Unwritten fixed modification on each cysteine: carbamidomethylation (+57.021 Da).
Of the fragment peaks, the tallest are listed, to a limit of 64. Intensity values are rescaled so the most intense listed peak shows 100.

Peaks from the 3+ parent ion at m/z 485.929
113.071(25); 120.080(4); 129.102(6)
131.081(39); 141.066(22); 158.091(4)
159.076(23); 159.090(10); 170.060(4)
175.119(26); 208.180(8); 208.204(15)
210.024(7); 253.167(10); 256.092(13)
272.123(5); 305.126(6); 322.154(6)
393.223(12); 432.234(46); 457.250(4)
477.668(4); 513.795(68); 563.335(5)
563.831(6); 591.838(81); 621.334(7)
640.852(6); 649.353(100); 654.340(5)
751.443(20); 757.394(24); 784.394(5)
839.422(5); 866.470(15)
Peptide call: GTDGVLRPLDWAR (0.99)
PTMs: none; Formula: C64H102N20O19; Explained intensity: 74%; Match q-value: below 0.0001; Measured neutral mass: 1454.765 Da; Residues the ladder does not order: G1-T2, P8-D10, W11-A12
Fragment ions: 175.119 (y1) | 432.234 (y3) | 757.394 (y6) | 457.250 (y7^2) | 513.795 (y8^2) | 563.335 (y9^2) | 591.838 (y10^2) | 649.353 (y11^2) | 159.076 (b2) | 158.091 (y1-17) | 141.066 (b2-18) | 256.092 (b3-18) | 131.081 (a2) | 272.123 (internal-DGV) | 159.090 (imm W) | 563.831 (y9^2+i)

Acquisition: Sample source (organism): Amycolatopsis mediterranei S699. Conditions of this sample: material: cells. Protein cleavage by trypsin. Recorded on Q Exactive.